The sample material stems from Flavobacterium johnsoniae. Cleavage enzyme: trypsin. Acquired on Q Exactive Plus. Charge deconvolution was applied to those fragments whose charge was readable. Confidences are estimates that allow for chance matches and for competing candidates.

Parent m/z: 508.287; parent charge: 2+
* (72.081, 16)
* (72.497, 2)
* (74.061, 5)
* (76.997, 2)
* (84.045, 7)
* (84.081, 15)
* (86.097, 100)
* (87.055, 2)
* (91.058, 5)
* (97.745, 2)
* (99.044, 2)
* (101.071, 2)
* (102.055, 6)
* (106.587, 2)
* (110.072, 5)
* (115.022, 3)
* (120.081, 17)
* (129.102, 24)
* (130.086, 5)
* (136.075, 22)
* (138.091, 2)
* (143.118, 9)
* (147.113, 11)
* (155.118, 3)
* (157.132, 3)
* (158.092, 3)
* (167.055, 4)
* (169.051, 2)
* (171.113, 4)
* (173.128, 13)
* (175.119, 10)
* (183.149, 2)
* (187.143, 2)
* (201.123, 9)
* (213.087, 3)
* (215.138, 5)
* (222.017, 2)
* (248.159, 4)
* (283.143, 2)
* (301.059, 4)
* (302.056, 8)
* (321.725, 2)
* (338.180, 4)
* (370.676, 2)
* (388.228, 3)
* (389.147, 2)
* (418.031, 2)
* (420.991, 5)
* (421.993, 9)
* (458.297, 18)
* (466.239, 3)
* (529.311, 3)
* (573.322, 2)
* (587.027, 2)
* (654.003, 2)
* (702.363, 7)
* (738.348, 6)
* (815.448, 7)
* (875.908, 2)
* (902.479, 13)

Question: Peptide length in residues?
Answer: 9 residues.

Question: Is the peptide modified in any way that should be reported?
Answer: No modification to report.

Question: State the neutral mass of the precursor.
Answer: 1014.559 Da, found by subtracting 1.00728 from the m/z and multiplying the difference by 2.

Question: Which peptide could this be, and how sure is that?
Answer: LSLEDPITK [firm, 99%]

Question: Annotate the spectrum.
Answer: imm L/I = 86.097, y1-H2O = 129.102, y4 = 458.297, imm K-NH3 = 84.081, a2 = 173.128, y8 = 902.479, y1 = 147.113, b2 = 201.123, y7 = 815.448, imm E-H2O = 84.045, y6 = 702.363, imm E = 102.055, y1-NH3 = 130.086, imm T = 74.061, internal IT = 215.138, y2 = 248.159, internal DP = 213.087, y5 = 573.322, internal IT-CO = 187.143

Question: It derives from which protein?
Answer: Beta-lactamase (Fjoh_2768, A5FG72), residues 103 to 111.